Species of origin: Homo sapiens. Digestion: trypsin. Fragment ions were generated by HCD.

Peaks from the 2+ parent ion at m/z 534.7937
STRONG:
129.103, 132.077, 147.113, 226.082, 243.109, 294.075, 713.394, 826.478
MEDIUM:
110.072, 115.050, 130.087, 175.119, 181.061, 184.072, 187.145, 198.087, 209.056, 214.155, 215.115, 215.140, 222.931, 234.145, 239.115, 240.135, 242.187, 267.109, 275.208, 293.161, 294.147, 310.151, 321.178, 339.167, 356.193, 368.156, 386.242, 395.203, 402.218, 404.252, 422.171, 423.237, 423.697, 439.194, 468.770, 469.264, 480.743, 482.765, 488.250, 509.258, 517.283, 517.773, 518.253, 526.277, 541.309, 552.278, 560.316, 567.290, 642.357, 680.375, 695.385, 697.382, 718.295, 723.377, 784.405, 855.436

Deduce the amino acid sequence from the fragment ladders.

The precursor at m/z 534.7937, charge 2+, has a neutral mass of 1067.573 Da.

Reading the y ions from the C-terminus, with water plus a proton (19.018) as the start:
y1 147.113: +128.095 = K
y2 275.208: +128.095 = K
y3 404.252: +129.044 = E
y4 541.309: +137.057 = H
y5 642.357: +101.048 = T
y6 713.394: +71.037 = A
y7 826.478: +113.084 = L/I
MH+ minus the last y ion: 242.10 = a gap (could be N + Q, in either order)

Stepping through the b ions from the N-terminus, beginning from a proton (1.007):
b2 243.109: +242.102 = a gap (could be N + Q, in either order)
b3 356.193: +113.084 = L/I

From these steps alone: [242.102]LATHEKK. L is written for L/I.

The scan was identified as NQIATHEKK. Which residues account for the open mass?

Gap 242.102 -> NQ (242.102)
The peptide's calculated mass is 1067.572 Da.

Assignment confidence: almost certain
Ion assignments: Imm-H 110.07 | y1-H2O+ 129.10 | y1-NH3+ 130.09 | y1+ 147.11 | a2+ 215.12 | b2-NH3+ 226.08 | int TH 239.12 | b2+ 243.11 | int HE 267.11 | y2+ 275.21 | int ATH 310.15 | b3-NH3+ 339.17 | b3+ 356.19 | int THE 368.16 | y3-H2O+ 386.24 | int HEK 395.20 | y3+ 404.25 | int IATH 423.24 | int ATHE 439.19 | y8-H2O++ 468.77 | precursor-NH3++ 526.28 | y4+ 541.31 | y5+ 642.36 | y6-H2O+ 695.39 | y6+ 713.39 | y7+ 826.48